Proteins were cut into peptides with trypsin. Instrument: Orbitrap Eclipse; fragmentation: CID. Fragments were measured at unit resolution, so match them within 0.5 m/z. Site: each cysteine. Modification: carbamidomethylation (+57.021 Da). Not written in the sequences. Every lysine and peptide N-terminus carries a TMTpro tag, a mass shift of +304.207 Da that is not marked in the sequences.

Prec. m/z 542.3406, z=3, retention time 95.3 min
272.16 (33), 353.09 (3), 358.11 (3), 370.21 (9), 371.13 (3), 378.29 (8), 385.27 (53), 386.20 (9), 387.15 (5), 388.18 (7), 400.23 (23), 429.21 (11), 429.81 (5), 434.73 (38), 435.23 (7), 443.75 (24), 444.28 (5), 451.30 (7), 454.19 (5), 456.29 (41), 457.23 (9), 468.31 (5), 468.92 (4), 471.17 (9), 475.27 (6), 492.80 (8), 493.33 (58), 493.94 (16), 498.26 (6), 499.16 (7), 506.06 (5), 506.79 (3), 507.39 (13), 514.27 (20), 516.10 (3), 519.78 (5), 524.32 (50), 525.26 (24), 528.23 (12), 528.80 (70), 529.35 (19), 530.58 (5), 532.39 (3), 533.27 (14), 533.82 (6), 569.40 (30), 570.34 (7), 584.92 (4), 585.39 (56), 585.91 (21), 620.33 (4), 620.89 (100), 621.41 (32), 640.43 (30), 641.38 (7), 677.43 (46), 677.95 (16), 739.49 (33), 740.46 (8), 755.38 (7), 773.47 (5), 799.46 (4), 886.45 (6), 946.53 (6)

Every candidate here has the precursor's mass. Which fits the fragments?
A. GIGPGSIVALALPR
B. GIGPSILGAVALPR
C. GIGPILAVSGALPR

Best fit: A
Matches among the b and y ions: 12 for A, 6 for B and 6 for C.

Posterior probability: 99%
What each peak is:
272.16,y(2)
385.27,y(3)
456.29,y(4)
569.40,y(5)
640.43,y(6)
739.49,y(7)
370.21,y(7)++
475.27,b(2)
532.39,b(3)
773.47,b(6)
886.45,b(7)
443.75,b(7)++
493.33,b(8)++
528.80,b(9)++
585.39,b(10)++
620.89,b(11)++
677.43,b(12)++
514.27,b(3)-H2O
434.73,b(7)-H2O++
386.20,y(3) isotope
457.23,y(4) isotope
570.34,y(5) isotope
641.38,y(6) isotope
740.46,y(7) isotope